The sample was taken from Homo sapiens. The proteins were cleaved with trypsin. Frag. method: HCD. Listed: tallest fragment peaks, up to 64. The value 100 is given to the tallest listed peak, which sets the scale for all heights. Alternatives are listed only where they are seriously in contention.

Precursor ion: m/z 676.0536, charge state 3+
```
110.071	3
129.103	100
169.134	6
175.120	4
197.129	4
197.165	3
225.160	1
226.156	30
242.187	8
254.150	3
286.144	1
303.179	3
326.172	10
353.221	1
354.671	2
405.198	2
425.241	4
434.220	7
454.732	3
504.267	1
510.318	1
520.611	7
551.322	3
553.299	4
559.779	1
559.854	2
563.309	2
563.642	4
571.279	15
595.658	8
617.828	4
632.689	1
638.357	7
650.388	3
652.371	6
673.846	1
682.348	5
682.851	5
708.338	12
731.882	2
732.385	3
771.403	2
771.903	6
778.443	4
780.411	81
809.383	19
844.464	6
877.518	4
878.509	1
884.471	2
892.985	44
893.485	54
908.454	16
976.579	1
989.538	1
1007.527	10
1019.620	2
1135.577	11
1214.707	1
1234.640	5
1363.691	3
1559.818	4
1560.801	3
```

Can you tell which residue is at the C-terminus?
Arginine, R.

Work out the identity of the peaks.
y(13)^2 780.411 | y(15)^2 iso1 893.485 | y(15)^2 892.985 | int KP 226.156 | y(6) 809.383 | y(7) 908.454 | y(4) 571.279 | y(5) 708.338 | y(9) 1135.577 | y(8) 1007.527 | int PVE 326.172 | b(2) 242.187 | y(15)^3 595.658 | y(3) 434.220 | y(16)^3 638.357 | y(14)^2 844.464 | y(13)-NH3^2 771.903 | int PVEVQV 652.371 | int PV-CO 169.134 | y(10) 1234.640 | y(11)^2 iso1 682.851 | y(11)^2 682.348 | y(13) 1559.818 | int PV 197.129 | int PVEVQ 553.299 | y(10)^2 617.828 | y(14)^3 iso1 563.642 | y(1) 175.120 | int PVEV 425.241 | immonium H 110.071 | int PKPVE 551.322 | y(2) 303.179 | int PKPVEV 650.388 | y(12)^2 iso1 732.385 | y(11) 1363.691 | y(7)^2 454.732 | y(15)-NH3^2 884.471 | y(14)^3 563.309 | y(12)^2 731.882 | y(5)^2 354.671 | y(13)-H2O^2 771.403 | b(9) 1019.620 | b(10)^2 559.854 | y(6)^2 405.198 | y(8)^2 504.267 | b(9)^2 510.318 | y(4)^2 286.144 | b(2)-NH3 225.160 | y(11)-NH3^2 673.846 | y(9)-NH3^2 559.779

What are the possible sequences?
IKPKPVEVQVVTHHMQR - 0.99